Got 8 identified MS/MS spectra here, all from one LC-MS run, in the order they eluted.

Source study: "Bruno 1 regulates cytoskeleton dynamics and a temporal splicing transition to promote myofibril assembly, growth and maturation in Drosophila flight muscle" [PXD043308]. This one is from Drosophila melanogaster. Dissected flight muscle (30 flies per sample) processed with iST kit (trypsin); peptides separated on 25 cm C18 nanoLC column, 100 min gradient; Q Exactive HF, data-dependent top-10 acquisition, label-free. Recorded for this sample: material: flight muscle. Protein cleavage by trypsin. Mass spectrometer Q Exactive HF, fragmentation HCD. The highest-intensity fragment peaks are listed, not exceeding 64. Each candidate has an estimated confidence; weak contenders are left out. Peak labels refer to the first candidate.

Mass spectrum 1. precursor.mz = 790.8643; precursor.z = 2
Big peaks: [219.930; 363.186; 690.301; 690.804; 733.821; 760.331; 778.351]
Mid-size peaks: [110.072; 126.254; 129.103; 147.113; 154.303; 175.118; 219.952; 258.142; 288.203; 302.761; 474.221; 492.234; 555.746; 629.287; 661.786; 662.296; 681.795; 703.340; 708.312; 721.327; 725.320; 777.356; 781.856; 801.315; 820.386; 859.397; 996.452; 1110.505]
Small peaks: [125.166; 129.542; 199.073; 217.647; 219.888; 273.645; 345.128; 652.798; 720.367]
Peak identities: imm H (110.072) | y1-H2O (129.103) | y1 (147.113) | b3 (258.142) | y3 (363.186) | y4-H2O (474.221) | y4 (492.234) | y9²⁺ (555.746) | y5 (629.287) | b12²⁺ (652.798) | y11²⁺ (661.786) | y12-NH3²⁺ (681.795) | y12²⁺ (690.301) | y12²⁺ isotope (690.804) | b13-H2O²⁺ (708.312) | b7 (721.327) | y13-NH3²⁺ (725.320) | y13²⁺ (733.821) | y6 (760.331) | prec-NH3²⁺ (781.856) | b8 (820.386) | y7 (859.397) | y8 (996.452) | y9 (1110.505)
First choice: ISGPDNHVMHESEK picked at isotope +1
Confidence: 99%
Backbone bonds with an ion: 12 of 13; Observed mass: 1579.714 Da (M+1 peak)

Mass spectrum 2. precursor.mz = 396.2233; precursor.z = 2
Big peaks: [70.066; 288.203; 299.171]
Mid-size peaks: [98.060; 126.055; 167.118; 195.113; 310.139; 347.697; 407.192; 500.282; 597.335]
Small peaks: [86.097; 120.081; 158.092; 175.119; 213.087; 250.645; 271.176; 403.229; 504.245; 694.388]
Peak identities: imm P (70.066) | imm L/I (86.097) | y1-NH3 (158.092) | a2 (167.118) | y1 (175.119) | b2 (195.113) | PD internal (213.087) | y4²⁺ (250.645) | y2-NH3 (271.176) | y2 (288.203) | y5²⁺ (299.171) | PPD internal (310.139) | y6²⁺ (347.697) | y3 (403.229) | PPPD internal (407.192) | y4 (500.282) | b5 (504.245) | y5 (597.335) | y6 (694.388)
First choice: PPPPDLR
Confidence: 99%
Backbone bonds with an ion: 6 of 6; Observed mass: 790.432 Da; Peptide ends: one end was not made by the enzyme

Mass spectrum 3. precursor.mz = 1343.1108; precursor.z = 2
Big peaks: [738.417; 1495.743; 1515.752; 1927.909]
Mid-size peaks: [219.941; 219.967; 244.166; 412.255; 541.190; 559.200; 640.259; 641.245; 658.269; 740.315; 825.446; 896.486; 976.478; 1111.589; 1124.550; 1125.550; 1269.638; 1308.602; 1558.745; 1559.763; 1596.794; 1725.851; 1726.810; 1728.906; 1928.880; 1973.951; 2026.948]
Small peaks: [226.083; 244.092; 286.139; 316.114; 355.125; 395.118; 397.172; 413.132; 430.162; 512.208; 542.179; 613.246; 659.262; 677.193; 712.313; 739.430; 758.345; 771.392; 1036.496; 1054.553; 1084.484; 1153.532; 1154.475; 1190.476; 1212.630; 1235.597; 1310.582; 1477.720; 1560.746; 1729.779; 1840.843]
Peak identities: b2-H2O (226.083) | b2 (244.092) | y2 (244.166) | GEV internal (286.139) | EGE internal (316.114) | b3-H2O (355.125) | y4 (412.255) | b4-NH3 (413.132) | b4 (430.162) | b5-H2O (541.190) | b5-NH3 (542.179) | b5 (559.200) | b6-H2O (640.259) | b6-NH3 (641.245) | b6 (658.269) | y7 (738.417) | b7-NH3 (740.315) | y8 (825.446) | y9 (896.486) | y11 (1054.553) | y12 (1111.589) | y13 (1212.630) | y14 (1269.638) | y16-H2O (1477.720) | y16 (1495.743) | y17 (1596.794) | y18 (1725.851) | y19 (1840.843) | y20 (1927.909) | y21 (2026.948)
First choice: ENEGEVVSDETPEGTGGTASPTQPAPK picked at isotope +1
Confidence: 99%
Backbone bonds with an ion: 18 of 26; Observed mass: 2684.207 Da (M+1 peak)

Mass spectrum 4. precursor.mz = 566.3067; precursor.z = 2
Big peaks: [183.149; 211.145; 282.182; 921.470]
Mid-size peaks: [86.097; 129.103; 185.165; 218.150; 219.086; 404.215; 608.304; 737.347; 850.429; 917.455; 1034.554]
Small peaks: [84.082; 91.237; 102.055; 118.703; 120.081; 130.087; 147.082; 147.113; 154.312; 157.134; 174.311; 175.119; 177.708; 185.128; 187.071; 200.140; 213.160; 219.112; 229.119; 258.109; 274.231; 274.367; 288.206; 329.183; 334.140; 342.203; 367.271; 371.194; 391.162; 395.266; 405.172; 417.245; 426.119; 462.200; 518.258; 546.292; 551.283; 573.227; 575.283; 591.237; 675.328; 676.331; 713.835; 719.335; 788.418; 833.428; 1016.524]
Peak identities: imm K-NH3 (84.082) | imm L/I (86.097) | imm E (102.055) | imm F (120.081) | y1-H2O (129.103) | y1-NH3 (130.087) | y1 (147.113) | LA-CO internal (157.134) | a2 (183.149) | LA internal (185.128) | EG internal (187.071) | y2-H2O (200.140) | b2 (211.145) | y2 (218.150) | GEA internal (258.109) | b3 (282.182) | y3-H2O (329.183) | EGF internal (334.140) | a4 (367.271) | AIEG internal (371.194) | EGFG internal (391.162) | b4 (395.266) | y4 (404.215) | y5 (551.283) | y6 (608.304) | y7-H2O (719.335) | y7 (737.347) | y8 (850.429) | y9 (921.470) | y10 (1034.554)
First choice: PLAIEGFGEAK
Confidence: 99%
Backbone bonds with an ion: 9 of 10; Observed mass: 1130.599 Da

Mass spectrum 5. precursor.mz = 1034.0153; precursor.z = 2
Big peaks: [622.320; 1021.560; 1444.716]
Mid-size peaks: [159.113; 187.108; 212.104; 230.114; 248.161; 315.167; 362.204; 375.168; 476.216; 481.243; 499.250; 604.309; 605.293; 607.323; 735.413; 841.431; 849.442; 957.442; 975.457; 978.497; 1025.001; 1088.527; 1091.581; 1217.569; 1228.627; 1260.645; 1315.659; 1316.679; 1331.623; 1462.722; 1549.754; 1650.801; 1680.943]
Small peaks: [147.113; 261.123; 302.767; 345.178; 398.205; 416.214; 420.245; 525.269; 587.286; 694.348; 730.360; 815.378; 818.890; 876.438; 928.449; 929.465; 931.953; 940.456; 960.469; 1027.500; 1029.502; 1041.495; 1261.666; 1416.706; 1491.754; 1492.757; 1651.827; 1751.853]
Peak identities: y1 (147.113) | a2 (159.113) | b2 (187.108) | QT-H2O internal (212.104) | QT internal (230.114) | y2 (248.161) | PY internal (261.123) | b3 (315.167) | y3-NH3 (345.178) | y3 (362.204) | PYN internal (375.168) | b4-H2O (398.205) | b4 (416.214) | PYNT internal (476.216) | b5-H2O (499.250) | y4 (525.269) | y5-H2O (604.309) | y5-NH3 (605.293) | y5 (622.320) | y6 (735.413) | y7 (849.442) | y15²⁺ (876.438) | y16-NH3²⁺ (931.953) | y16²⁺ (940.456) | b9-H2O (957.442) | b17²⁺ (960.469) | b9 (975.457) | y8 (978.497) | prec-NH3²⁺ (1025.001) | b10 (1088.527) | y9 (1091.581) | b11 (1217.569) | y10 (1228.627) | y11 (1315.659) | b12 (1331.623) | a13 (1416.706) | b13 (1444.716) | y12 (1462.722) | y13 (1549.754) | y14 (1650.801) | y15 (1751.853)
First choice: SVQTTSFSHIENLPYNTK picked at isotope +1
Confidence: 99%
Backbone bonds with an ion: 16 of 17; Observed mass: 2066.016 Da (M+1 peak)

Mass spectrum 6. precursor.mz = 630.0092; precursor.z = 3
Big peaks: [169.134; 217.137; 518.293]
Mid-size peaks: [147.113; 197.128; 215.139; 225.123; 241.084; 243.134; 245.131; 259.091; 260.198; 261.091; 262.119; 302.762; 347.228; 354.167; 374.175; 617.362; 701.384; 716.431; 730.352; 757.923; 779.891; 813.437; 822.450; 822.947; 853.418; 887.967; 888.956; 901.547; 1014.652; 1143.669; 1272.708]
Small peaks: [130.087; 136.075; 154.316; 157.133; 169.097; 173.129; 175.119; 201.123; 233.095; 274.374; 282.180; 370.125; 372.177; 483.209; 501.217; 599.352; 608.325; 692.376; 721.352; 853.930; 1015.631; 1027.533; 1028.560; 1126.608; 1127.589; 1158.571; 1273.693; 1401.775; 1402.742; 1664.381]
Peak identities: y1-NH3 (130.087) | y1 (147.113) | SL-CO internal (173.129) | SL internal (201.123) | EL-CO internal (215.139) | a2 (217.137) | EL-H2O internal (225.123) | ME-CO internal (233.095) | EE-H2O internal (241.084) | EL internal (243.134) | b2 (245.131) | EE internal (259.091) | y2 (260.198) | ME internal (261.091) | y3 (347.228) | ELE-H2O internal (354.167) | ELE internal (372.177) | b3 (374.175) | ELEE internal (501.217) | y5 (518.293) | y6-H2O (599.352) | y6 (617.362) | y12-H2O²⁺ (692.376) | y12²⁺ (701.384) | y7 (716.431) | y13²⁺ (757.923) | y14-H2O²⁺ (813.437) | y14²⁺ (822.450) | y14²⁺ isotope (822.947) | y15²⁺ (887.967) | y8 (901.547) | y10 (1143.669) | y11 (1272.708) | y12 (1401.775)
First choice: IMELEEELK(+57.02)VVGNSLK
Confidence: 90%
Backbone bonds with an ion: 13 of 15; Observed mass: 1887.006 Da

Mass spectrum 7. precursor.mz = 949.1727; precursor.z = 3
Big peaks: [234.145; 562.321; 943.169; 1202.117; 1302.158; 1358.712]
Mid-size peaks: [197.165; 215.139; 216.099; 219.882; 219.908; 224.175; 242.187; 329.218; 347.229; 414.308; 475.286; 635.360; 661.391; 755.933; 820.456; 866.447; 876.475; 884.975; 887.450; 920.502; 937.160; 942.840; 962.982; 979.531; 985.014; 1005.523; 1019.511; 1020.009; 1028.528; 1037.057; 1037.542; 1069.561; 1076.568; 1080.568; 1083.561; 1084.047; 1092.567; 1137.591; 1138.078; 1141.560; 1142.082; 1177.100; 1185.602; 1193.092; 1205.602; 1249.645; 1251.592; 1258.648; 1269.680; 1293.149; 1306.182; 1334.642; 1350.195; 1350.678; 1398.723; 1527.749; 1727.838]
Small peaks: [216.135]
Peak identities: SQ internal (216.099) | y2-H2O (216.135) | b2-H2O (224.175) | y2 (234.145) | b2 (242.187) | b3 (329.218) | y3 (347.229) | y4 (475.286) | y5 (562.321) | b11²⁺ (635.360) | y6 (661.391) | b13²⁺ (755.933) | b14²⁺ (820.456) | y15²⁺ (866.447) | y8 (876.475) | b15²⁺ (884.975) | b8 (887.450) | b16²⁺ (920.502) | prec-H2O³⁺ (942.840) | prec-NH3³⁺ (943.169) | y17²⁺ (979.531) | b17²⁺ (985.014) | y9 (1005.523) | b18-NH3²⁺ (1020.009) | b18²⁺ (1028.528) | y18²⁺ (1037.057) | y10 (1076.568) | y19²⁺ (1080.568) | b19-H2O²⁺ (1083.561) | b19-NH3²⁺ (1084.047) | b19²⁺ (1092.567) | y20²⁺ (1137.591) | b20²⁺ (1142.082) | b21-NH3²⁺ (1177.100) | b21²⁺ (1185.602) | y21-H2O²⁺ (1193.092) | y21²⁺ (1202.117) | y11 (1205.602) | b22²⁺ (1249.645) | y22²⁺ (1258.648) | y23-H2O²⁺ (1293.149) | y23²⁺ (1302.158) | b23²⁺ (1306.182) | y12 (1334.642) | y24-NH3²⁺ (1350.195) | y24²⁺ (1358.712)
First choice: KLSIENSDLLRQLEEAESQVSQLSK picked at isotope +1
Confidence: 99%
Backbone bonds with an ion: 21 of 24; Observed mass: 2844.496 Da (M+1 peak)

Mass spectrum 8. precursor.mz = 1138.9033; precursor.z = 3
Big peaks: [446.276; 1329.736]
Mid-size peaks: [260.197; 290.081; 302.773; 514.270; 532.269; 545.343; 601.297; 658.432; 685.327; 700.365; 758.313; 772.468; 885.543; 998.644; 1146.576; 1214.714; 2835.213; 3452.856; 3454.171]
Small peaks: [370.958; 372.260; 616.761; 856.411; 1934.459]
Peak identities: y2 (260.197) | EC(+57.02) internal (290.081) | y3 (446.276) | b5-H2O (514.270) | b5 (532.269) | y4 (545.343) | b6-H2O (601.297) | y5 (658.432) | b7-H2O (700.365) | y6 (772.468) | y7 (885.543) | y8 (998.644) | b11 (1146.576) | y10 (1214.714) | y11 (1329.736)
First choice: FPTSVSVLEGEGTTFEC(+57.02)EIDSELLNLVWLK picked at isotope +2
Confidence: 90%
Backbone bonds with an ion: 11 of 29; Observed mass: 3413.688 Da (M+2 peak)